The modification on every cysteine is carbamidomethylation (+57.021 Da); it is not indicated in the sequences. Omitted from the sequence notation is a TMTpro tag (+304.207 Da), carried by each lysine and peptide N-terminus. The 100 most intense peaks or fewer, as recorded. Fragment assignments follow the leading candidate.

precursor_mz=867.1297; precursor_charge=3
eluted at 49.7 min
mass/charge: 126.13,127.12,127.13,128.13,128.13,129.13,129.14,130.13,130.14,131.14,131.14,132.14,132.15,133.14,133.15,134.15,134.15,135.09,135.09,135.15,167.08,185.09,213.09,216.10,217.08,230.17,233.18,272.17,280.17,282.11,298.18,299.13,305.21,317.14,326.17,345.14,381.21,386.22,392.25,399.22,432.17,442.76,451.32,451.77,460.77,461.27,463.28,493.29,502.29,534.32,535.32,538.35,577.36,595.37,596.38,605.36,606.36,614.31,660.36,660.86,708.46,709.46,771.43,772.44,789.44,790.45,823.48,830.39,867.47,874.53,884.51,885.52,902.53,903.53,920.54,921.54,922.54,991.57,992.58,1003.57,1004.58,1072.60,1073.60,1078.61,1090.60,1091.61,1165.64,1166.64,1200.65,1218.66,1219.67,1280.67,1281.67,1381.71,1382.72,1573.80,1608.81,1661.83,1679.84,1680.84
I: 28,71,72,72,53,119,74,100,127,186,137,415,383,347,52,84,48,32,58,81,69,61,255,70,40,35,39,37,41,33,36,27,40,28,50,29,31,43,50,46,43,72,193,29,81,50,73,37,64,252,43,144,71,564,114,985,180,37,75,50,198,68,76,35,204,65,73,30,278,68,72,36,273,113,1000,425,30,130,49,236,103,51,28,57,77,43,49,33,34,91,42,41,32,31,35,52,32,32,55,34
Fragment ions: 451.32 -> y1, 538.35 -> y2, 595.37 -> y3, 708.46 -> y4, 823.48 -> y5, 920.54 -> y6, 460.77 -> y6^2, 991.57 -> y7, 1078.61 -> y8, 1165.64 -> y9, 1280.67 -> y10, 1381.71 -> y11, 392.25 -> b1, 463.28 -> b2, 534.32 -> b3, 605.36 -> b4, 789.44 -> b6, 902.53 -> b7, 1003.57 -> b8, 1090.60 -> b9, 1218.66 -> b10, 1608.81 -> b14, 1679.84 -> b15, 577.36 -> y3-H2O, 451.77 -> y6-H2O^2, 771.43 -> b6-H2O, 884.51 -> b7-H2O, 1072.60 -> b9-H2O, 1200.65 -> b10-H2O, 1661.83 -> b15-H2O, 874.53 -> a7, 167.08 -> internal PS-H2O, 185.09 -> internal PS, 213.09 -> internal PD, 216.10 -> internal SQ, 217.08 -> internal TD, 280.17 -> internal PSL-H2O, 298.18 -> internal PSL, 299.13 -> internal TSQ-H2O, 317.14 -> internal TSQ, 326.17 -> internal PDI, 345.14 -> internal QTD, 399.22 -> internal PSLT, 432.17 -> internal SQTD, 614.31 -> internal PSLTSQ, 305.21 -> tag ion, 126.13 -> reporter ion, 127.12 -> reporter ion, 127.13 -> reporter ion, 128.13 -> reporter ion, 128.13 -> reporter ion, 129.13 -> reporter ion, 129.14 -> reporter ion, 130.13 -> reporter ion, 130.14 -> reporter ion, 131.14 -> reporter ion, 131.14 -> reporter ion, 132.14 -> reporter ion, 132.15 -> reporter ion, 133.14 -> reporter ion, 133.15 -> reporter ion, 134.15 -> reporter ion, 134.15 -> reporter ion, 135.15 -> reporter ion, 461.27 -> y6^2 iso1, 535.32 -> b3 iso1, 596.38 -> y3 iso1, 606.36 -> b4 iso1, 709.46 -> y4 iso1, 772.44 -> b6-H2O iso1, 790.45 -> b6 iso1, 885.52 -> b7-H2O iso1, 903.53 -> b7 iso1, 921.54 -> y6 iso1, 922.54 -> y6 iso2, 992.58 -> y7 iso1, 1004.58 -> b8 iso1, 1073.60 -> b9-H2O iso1, 1091.61 -> b9 iso1, 1166.64 -> y9 iso1, 1219.67 -> b10 iso1, 1281.67 -> y10 iso1, 1382.72 -> y11 iso1, 1680.84 -> b15 iso1
Candidates: {"SAAAPSLTSQTDSSAPDIGSK": "confident"}
Formula: C97[13C]14H185N25[15N]4O41 | Calculated monoisotopic mass: 2598.3634 Da | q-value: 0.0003 | From protein: WD repeat-containing protein 91 (Wdr91, Q7TMQ7) | Location: 514-534 | Protein's organism: Mus musculus

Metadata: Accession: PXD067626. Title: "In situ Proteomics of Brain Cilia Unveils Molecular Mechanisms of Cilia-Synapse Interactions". The sample comes from Mus musculus. Conditions of this sample: extract: streptavidin-enriched biotinylated proteins; fraction: fraction 5. Protease used: trypsin. Acquired with HCD fragmentation.